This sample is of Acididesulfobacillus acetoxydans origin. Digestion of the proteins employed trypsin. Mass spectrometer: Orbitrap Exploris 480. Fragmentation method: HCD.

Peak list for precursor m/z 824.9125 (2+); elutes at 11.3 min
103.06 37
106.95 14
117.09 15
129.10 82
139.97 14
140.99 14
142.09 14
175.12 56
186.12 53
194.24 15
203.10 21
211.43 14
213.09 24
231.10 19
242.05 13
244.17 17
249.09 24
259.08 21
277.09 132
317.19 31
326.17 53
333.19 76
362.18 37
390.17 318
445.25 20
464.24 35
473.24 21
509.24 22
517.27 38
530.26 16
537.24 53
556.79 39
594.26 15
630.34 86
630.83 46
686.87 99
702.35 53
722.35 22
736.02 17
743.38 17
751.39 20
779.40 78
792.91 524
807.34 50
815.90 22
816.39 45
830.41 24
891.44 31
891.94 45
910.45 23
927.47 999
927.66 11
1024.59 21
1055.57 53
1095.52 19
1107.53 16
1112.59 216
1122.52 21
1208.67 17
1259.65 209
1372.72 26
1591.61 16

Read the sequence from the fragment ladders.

From precursor m/z 824.9125 and charge 2+, the neutral mass comes to 1647.810 Da.

The y-ion series, read from the C-terminus, with a start of 19.018 (water plus a proton):
y1 175.12: +156.10 = R
y3 317.19: +142.07 = a mass that would fit A + A
y5 517.27: +200.08 = a gap, perhaps A + E, or C + P
y7 702.35: +185.08 = a gap, perhaps A + N, or G + Q
y8 830.41: +128.06 = Q
y9 927.47: +97.06 = P
y10 1055.57: +128.10 = K
y11 1112.59: +57.02 = G
y12 1259.65: +147.06 = F
y13 1372.72: +113.07 = L/I
MH+ exceeds the last y ion by 276.10, corresponding to a gap, perhaps E + F, or E + M(+15.99)

The b ions, taken from the N-terminus, build up from a proton (1.007):
b2 277.09: +276.08 = a gap, perhaps E + M(+15.99)
b3 390.17: +113.08 = L/I
b4 537.24: +147.07 = F
b5 594.26: +57.02 = G
b6 722.35: +128.09 = K

That gives {276.08}LFGKPQ{185.08}{200.08}{142.07}R; these steps do not settle the rest. L = Leu or Ile.

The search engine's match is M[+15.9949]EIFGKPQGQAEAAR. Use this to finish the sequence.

- M[+15.9949]E: calculated 276.078, observed 276.08
- GQ: calculated 185.080, observed 185.08
- AE: calculated 200.080, observed 200.08
- AA: calculated 142.074, observed 142.07
Its calculated mass is 1647.804 Da, and the precursor gives 1647.810.

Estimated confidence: 0.99
Annotated peaks:
  175.12 y1
  317.19 y3
  517.27 y5
  702.35 y7
  830.41 y8
  927.47 y9
  464.24 y9++
  1055.57 y10
  1112.59 y11
  556.79 y11++
  1259.65 y12
  630.34 y12++
  1372.72 y13
  686.87 y13++
  751.39 y14++
  277.09 b2
  390.17 b3
  537.24 b4
  594.26 b5
  722.35 b6
  910.45 y9-NH3
  213.09 b2-CH4SO
  259.08 b2-H2O
  326.17 b3-CH4SO
  473.24 b4-CH4SO
  249.09 a2
  362.18 a3
  509.24 a4
  792.91 prec-CH4SO++
  815.90 prec-H2O++
  816.39 prec-NH3++
  186.12 int. GK
  333.19 int. FGK